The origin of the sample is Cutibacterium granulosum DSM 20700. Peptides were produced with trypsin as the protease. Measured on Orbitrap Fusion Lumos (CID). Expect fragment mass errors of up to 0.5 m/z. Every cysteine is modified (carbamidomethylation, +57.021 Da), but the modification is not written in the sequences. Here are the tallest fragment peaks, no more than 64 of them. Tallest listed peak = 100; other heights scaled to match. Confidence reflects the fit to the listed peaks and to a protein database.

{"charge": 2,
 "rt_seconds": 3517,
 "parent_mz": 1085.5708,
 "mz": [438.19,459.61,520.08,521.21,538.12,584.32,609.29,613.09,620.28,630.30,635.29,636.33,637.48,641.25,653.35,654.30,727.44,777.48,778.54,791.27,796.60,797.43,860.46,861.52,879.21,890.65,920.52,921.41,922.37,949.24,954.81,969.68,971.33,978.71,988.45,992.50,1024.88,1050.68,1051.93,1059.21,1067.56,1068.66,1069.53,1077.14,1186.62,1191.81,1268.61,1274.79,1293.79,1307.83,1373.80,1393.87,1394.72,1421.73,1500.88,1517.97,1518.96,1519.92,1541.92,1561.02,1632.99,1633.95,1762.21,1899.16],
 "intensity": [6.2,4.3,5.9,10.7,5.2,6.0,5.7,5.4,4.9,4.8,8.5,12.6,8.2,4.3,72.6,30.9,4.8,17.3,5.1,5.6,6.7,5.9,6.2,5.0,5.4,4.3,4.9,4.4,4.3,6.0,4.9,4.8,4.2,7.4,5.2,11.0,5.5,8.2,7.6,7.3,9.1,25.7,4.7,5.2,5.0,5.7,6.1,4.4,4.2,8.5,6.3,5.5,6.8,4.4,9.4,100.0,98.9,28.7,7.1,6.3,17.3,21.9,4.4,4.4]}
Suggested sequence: SKGHQDPGATSLTLFIEAAAR
Reliability: 90%
Next best: -
PTMs: none
Molecular formula: C94H152N28O31
Theoretical neutral mass: 2169.1178 Da
Precursor mass error: +4.2 ppm
Intensity explained: 55%
Bond coverage: 6 of 20
Source protein: Dihydroxyacetone kinase (L860_00825, A0A9X5LUN4)
Residues: 190-210
Species: Cutibacterium granulosum
Neutral mass: 2169.127 Da
Peak annotations: y15 = 1517.97; y15 M+1 = 1518.96; b6 = 653.35; b6 M+1 = 654.30; y7 = 777.48; y16 = 1632.99; b6-NH3 = 636.33; b5-NH3 = 521.21; y15-NH3 = 1500.88; b6-H2O = 635.29; b9-H2O = 860.46; y11 = 1191.81; b14 = 1393.87; y7 M+1 = 778.54; y6 = 630.30; y12-H2O = 1274.79; y8 = 890.65